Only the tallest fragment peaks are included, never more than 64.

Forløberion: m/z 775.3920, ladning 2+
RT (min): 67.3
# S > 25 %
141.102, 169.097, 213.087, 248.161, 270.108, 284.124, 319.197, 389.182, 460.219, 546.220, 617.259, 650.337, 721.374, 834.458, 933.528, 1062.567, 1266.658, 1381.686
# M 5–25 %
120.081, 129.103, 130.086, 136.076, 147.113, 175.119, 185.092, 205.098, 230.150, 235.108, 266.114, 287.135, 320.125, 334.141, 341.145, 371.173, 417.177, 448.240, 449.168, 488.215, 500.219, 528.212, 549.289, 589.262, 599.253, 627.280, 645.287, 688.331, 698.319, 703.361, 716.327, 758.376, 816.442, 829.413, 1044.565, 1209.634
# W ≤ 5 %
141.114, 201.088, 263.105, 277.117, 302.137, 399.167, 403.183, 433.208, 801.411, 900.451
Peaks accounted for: 834.458 is y8, 1062.567 is y10, 721.374 is y7, 141.102 is a2, 933.528 is y9, 213.087 is internal-PD, 1381.686 is y13, 460.219 is a5, 1266.658 is y12, 270.108 is internal-PDG, 650.337 is y6, 169.097 is b2, 284.124 is b3, 248.161 is y2, 319.197 is y3, 546.220 is internal-PDGFE, 617.259 is b6, 147.113 is y1, 645.287 is internal-PDGFEV, 341.145 is b4, 716.327 is b7, 129.103 is y1-H2O, 120.081 is imm. F, 417.177 is internal-PDGF, 549.289 is y5, 1209.634 is y11, 488.215 is b5, 688.331 is a7, 130.086 is y1-NH3, 185.092 is internal-PD-CO, 448.240 is y4, 829.413 is b8, 589.262 is a6, 334.141 is internal-GFE, 266.114 is b3-H2O, 320.125 is internal-DGF, 1044.565 is y10-H2O, 205.098 is internal-GF, 703.361 is y7-H2O, 698.319 is b7-H2O, 230.150 is y2-H2O, 449.168 is internal-DGFE, 816.442 is y8-H2O, 599.253 is b6-H2O, 900.451 is b9, 403.183 is internal-ATTE, 302.137 is internal-TEA, 277.117 is internal-FE, 201.088 is internal-EA, 433.208 is internal-GFEV, 801.411 is a8
Assignment: APDGFEVLATTEATK
Confidence: 0.99
Elemental formula: C68H108N16O25 | Calculated monoisotopic mass: 1548.7672 Da | Precursor error: +1.5 ppm | Bonds covered: 13 of 14 | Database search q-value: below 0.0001 | Observed mass: 1548.769 Da

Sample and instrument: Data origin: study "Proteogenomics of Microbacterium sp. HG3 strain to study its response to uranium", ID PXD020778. Sample: Microbacterium sp. Experimental condition: strain: HG3. The sample was digested using trypsin. Mass spectrometer used: Q Exactive HF.